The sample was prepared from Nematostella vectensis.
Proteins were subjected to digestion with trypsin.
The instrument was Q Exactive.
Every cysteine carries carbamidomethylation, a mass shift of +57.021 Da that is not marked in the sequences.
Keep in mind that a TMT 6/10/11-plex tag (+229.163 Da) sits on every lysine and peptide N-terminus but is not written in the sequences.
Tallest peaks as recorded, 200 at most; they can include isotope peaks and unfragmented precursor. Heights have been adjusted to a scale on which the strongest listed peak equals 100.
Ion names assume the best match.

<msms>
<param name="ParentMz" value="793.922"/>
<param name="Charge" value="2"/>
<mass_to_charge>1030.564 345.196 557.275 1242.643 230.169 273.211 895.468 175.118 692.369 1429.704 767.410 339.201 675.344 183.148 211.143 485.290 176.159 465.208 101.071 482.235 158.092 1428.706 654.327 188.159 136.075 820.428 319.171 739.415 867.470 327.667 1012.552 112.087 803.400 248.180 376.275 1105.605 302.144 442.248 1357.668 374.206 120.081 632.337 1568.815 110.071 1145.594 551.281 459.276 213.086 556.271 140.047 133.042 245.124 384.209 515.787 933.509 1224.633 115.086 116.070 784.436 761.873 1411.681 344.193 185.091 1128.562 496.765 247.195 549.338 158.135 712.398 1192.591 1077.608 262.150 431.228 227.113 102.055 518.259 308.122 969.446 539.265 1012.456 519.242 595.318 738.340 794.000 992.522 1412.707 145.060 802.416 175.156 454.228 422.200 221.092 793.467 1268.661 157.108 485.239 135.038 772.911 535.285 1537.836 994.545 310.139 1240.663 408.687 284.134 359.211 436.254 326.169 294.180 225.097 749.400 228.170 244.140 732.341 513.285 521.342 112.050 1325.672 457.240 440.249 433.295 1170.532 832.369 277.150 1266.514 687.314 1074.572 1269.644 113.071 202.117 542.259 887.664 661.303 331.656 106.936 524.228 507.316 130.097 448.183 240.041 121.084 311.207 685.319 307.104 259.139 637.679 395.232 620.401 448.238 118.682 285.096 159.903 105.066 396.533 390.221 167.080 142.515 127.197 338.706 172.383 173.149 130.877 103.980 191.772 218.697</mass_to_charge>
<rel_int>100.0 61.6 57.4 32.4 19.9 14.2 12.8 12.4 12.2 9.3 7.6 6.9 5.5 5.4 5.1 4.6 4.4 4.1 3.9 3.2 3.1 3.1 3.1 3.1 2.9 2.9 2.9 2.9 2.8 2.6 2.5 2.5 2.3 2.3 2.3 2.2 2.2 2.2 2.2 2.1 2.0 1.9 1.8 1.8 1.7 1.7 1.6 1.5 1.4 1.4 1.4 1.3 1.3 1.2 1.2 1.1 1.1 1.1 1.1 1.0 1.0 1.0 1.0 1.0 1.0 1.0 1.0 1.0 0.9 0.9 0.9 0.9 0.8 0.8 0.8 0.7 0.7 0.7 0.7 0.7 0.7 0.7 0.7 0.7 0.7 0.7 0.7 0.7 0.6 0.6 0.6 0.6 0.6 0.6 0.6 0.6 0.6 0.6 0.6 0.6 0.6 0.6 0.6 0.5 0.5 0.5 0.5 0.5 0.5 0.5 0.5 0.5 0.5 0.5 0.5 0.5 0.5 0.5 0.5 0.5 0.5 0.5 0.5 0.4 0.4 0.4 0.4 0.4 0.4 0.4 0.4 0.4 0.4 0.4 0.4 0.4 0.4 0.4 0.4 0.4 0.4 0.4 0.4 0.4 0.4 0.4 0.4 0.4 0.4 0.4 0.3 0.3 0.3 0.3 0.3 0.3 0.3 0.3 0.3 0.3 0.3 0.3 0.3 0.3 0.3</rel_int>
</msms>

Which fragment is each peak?
175.118: y1+, 262.150: y2+, 319.171: y3+, 482.235: y4+, 595.318: y5+, 692.369: y6+, 820.428: y7+, 933.509: y8+, 1030.564: y9+, 515.787: y9++, 1145.594: y10+, 1242.643: y11+, 345.196: b1+, 442.248: b2+, 557.275: b3+, 654.327: b4+, 767.410: b5+, 895.468: b6+, 992.522: b7+, 1105.605: b8+, 1268.661: b9+, 157.108: y1-H2O+, 158.092: y1-NH3+, 244.140: y2-H2O+, 245.124: y2-NH3+, 302.144: y3-NH3+, 465.208: y4-NH3+, 675.344: y6-NH3+, 802.416: y7-H2O+, 803.400: y7-NH3+, 1012.552: y9-H2O+, 1128.562: y10-NH3+, 1224.633: y11-H2O+, 539.265: b3-H2O+, 749.400: b5-H2O+, 739.415: a5+, 867.470: a6+, 1077.608: a8+, 145.060: internal GS, 183.148: internal PL-CO, 185.091: internal PD-CO, 211.143: internal PL, 213.086: internal PD, 221.092: internal YG, 308.122: internal YGS, 310.139: internal PDP, 326.169: internal DPL, 339.201: internal PLQ, 374.206: internal PIY, 431.228: internal PIYG, 436.254: internal PLQP, 454.228: internal DPLQ, 518.259: internal PIYGS, 549.338: internal PLQPI, 551.281: internal PDPLQ, 712.398: internal PLQPIY, 101.071: imm. Q, 112.087: imm. R-NH3, 136.075: imm. Y, 230.169: intact tag

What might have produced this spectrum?
DPDPLQPIYGSR (99%)

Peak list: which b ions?
b1, b2, b3, b4, b5, b6, b7, b8 and b9.

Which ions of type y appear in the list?
y1, y2, y3, y4, y5, y6, y7, y8, y9, y10 and y11.

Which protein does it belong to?
Uncharacterized protein (NEMVEDRAFT_v1g246312, A7SN52), residues 329 to 340.